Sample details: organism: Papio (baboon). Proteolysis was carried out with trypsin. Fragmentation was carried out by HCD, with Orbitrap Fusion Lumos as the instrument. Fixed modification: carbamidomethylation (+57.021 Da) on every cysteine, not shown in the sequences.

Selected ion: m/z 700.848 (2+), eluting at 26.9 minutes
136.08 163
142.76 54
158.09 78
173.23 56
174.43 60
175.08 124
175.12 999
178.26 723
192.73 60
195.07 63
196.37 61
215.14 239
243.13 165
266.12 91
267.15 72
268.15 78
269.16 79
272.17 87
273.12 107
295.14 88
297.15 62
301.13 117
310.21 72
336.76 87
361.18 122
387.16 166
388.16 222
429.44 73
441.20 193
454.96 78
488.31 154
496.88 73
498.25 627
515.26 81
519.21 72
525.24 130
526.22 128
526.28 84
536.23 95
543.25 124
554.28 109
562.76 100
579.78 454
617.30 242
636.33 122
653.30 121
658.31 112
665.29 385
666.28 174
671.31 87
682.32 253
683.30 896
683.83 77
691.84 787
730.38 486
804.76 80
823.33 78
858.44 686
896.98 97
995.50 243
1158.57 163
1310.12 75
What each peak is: y1 +R 175.12 | y3 +GE 361.18 | y5 +QQ 617.30 | y6 +L 730.38 | y7 +Q 858.44 | y8 +H 995.50 | y8^2 498.25 | y9 +Y 1158.57 | y9^2 579.78 | y10^2 +L 636.33 | b2 +EL 243.13 | b4 +YH 543.25 | b5 +Q 671.31 | y1-NH3 158.09 | b4-H2O 525.24 | b5-H2O 653.30 | a2 215.14 | a4 515.26 | prec-H2O^2 691.84 | int HQ 266.12 | int YH 301.13 | imm(Y) 136.08
Putative IDs:
1) ELYHQLQQGER - 99%
Mods: none | Theoretical neutral mass: 1399.6844 Da | Explained intensity: 53% | Cleavages seen: 8 of 10 | Observed mass: 1399.681 Da